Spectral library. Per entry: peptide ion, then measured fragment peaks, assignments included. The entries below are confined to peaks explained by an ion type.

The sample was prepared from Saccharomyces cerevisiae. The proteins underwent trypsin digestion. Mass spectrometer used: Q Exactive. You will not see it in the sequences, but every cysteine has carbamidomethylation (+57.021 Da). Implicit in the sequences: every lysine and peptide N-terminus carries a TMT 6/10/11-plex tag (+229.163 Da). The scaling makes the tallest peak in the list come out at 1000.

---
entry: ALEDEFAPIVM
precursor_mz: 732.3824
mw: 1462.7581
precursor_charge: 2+
mz: [120.081,141.103,150.059,169.098,183.150,185.165,211.145,213.161,230.171,245.078,249.128,273.214,282.182,301.208,310.214,414.293,459.264,515.343,543.336,658.363,759.411,769.396,787.406,906.480,916.462,934.474,977.517,987.501,1005.512]
rel_int: [693,37,112,66,546,32,373,26,360,34,120,44,35,111,57,106,24,26,127,447,149,24,1000,218,27,550,99,33,499]
assignment: ["imm(F)","internal-AP-CO","y1","internal-AP","internal-PI-CO","internal-IV-CO","internal-PI","internal-IV","intact tag","internal-ED","y2","a1","internal-API","b1","internal-PIV","b2","y4","a3","b3","b4","a5","b5-H2O","b5","a6","b6-H2O","b6","a7","b7-H2O","b7"]
Estimated confidence: 0.99

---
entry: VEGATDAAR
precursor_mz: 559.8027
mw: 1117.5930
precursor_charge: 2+
mz: [112.087,115.087,143.082,158.093,175.119,217.082,229.130,230.171,246.157,288.120,300.168,301.244,317.194,329.239,430.287,458.282,515.303,586.341,661.328,669.379,687.388,772.360,784.406,790.371,802.416,873.453]
rel_int: [86,78,42,218,637,37,95,1000,45,39,55,171,668,179,51,129,128,181,216,41,76,34,43,185,660,182]
assignment: ["imm(R-NH3)","internal-AA-CO","internal-AA","y1-NH3","y1","internal-TD","y2-NH3","intact tag","y2","internal-ATD","y3-NH3","a1","y3","b1","a2","b2","b3","b4","y7","b5-H2O","b5","y8-H2O","b6-H2O","y8","b6","b7"]
Estimated confidence: 0.99

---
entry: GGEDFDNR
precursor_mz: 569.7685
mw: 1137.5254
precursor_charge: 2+
mz: [112.087,120.081,158.093,175.119,230.171,235.108,259.198,263.103,271.152,272.136,287.192,289.162,344.213,387.163,445.261,473.257,534.231,551.258,588.284,666.287,707.356,735.352,850.379]
rel_int: [90,235,109,476,320,25,24,36,19,311,60,1000,49,25,56,119,21,163,615,40,41,78,370]
assignment: ["imm(R-NH3)","imm(F)","y1-NH3","y1","intact tag","internal-DF-CO","a1","internal-DF","y2-H2O","y2-NH3","b1","y2","b2","y3-NH3","a3","b3","y4-NH3","y4","b4","y5","a5","b5","b6"]
Estimated confidence: 0.99

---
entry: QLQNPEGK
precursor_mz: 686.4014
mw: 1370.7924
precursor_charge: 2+
mz: [212.104,227.103,230.171,242.151,330.235,358.230,376.277,433.298,443.319,471.314,544.330,562.341,571.378,599.373,641.383,659.394,677.404,677.892,696.390,713.416,756.411,773.437,883.488,884.469,901.497,911.520,939.512,996.538,1014.583]
rel_int: [26,28,1000,22,241,594,152,316,91,308,25,59,107,378,58,718,37,160,32,402,68,249,26,106,113,23,78,32,160]
assignment: ["internal-NP","internal-PE","intact tag","internal-LQ","a1","b1","y1","y2","a2","b2","y3-H2O","y3","a3","b3","y4-H2O","y4","precursor-H2O^2+","precursor-NH3^2+","b4-NH3","b4","y5-NH3","y5","y6-H2O","y6-NH3","y6","a6","b6","b7","y7"]
Estimated confidence: 0.99